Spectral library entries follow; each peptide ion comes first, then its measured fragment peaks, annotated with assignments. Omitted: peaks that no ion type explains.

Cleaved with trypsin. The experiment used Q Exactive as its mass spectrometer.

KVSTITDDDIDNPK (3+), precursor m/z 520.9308
mz: 129.102 | intensity: 807 | annotation: y1-H2O
mz: 130.086 | intensity: 122 | annotation: y1-NH3
mz: 147.113 | intensity: 284 | annotation: y1
mz: 171.076 | intensity: 98 | annotation: int(ST-H2O)
mz: 189.087 | intensity: 185 | annotation: int(ST)
mz: 199.071 | intensity: 47 | annotation: int(TD-H2O)
mz: 200.175 | intensity: 95 | annotation: a2
mz: 203.065 | intensity: 45 | annotation: int(DD-CO)
mz: 215.138 | intensity: 63 | annotation: int(TI)
mz: 217.082 | intensity: 196 | annotation: int(TD)
mz: 226.155 | intensity: 192 | annotation: y2-H2O
mz: 230.078 | intensity: 56 | annotation: int(DN)
mz: 231.061 | intensity: 139 | annotation: int(DD)
mz: 244.166 | intensity: 999 | annotation: y2
mz: 314.100 | intensity: 45 | annotation: int(TDD-H2O)
mz: 315.204 | intensity: 45 | annotation: b3
mz: 332.109 | intensity: 50 | annotation: int(TDD)
mz: 341.182 | intensity: 122 | annotation: y3-NH3
mz: 346.088 | intensity: 139 | annotation: int(DDD)
mz: 358.208 | intensity: 274 | annotation: y3
mz: 398.240 | intensity: 135 | annotation: b4-H2O
mz: 416.251 | intensity: 277 | annotation: b4
mz: 447.135 | intensity: 58 | annotation: int(TDDD)
mz: 456.209 | intensity: 108 | annotation: y4-NH3
mz: 473.236 | intensity: 793 | annotation: y4
mz: 501.339 | intensity: 248 | annotation: a5
mz: 511.321 | intensity: 139 | annotation: b5-H2O
mz: 529.336 | intensity: 300 | annotation: b5
mz: 586.320 | intensity: 430 | annotation: y5
mz: 701.343 | intensity: 333 | annotation: y6
mz: 931.394 | intensity: 148 | annotation: y8
mz: 975.462 | intensity: 117 | annotation: b9
Assignment confidence: near certain, 99%

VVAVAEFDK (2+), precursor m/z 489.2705
mz: 120.082 | intensity: 431 | annotation: imm F
mz: 129.103 | intensity: 171 | annotation: y1-H2O
mz: 143.118 | intensity: 276 | annotation: int(VA-CO)
mz: 147.113 | intensity: 175 | annotation: y1
mz: 171.113 | intensity: 323 | annotation: int(VA)
mz: 171.150 | intensity: 999 | annotation: a2
mz: 173.093 | intensity: 54 | annotation: int(AE-CO)
mz: 199.144 | intensity: 262 | annotation: b2
mz: 201.087 | intensity: 195 | annotation: int(AE)
mz: 242.149 | intensity: 98 | annotation: int(AVA)
mz: 262.141 | intensity: 256 | annotation: y2
mz: 270.182 | intensity: 118 | annotation: b3
mz: 409.208 | intensity: 88 | annotation: y3
mz: 538.249 | intensity: 112 | annotation: y4
mz: 609.287 | intensity: 235 | annotation: y5
mz: 779.392 | intensity: 137 | annotation: y7
Assignment confidence: near certain, 99%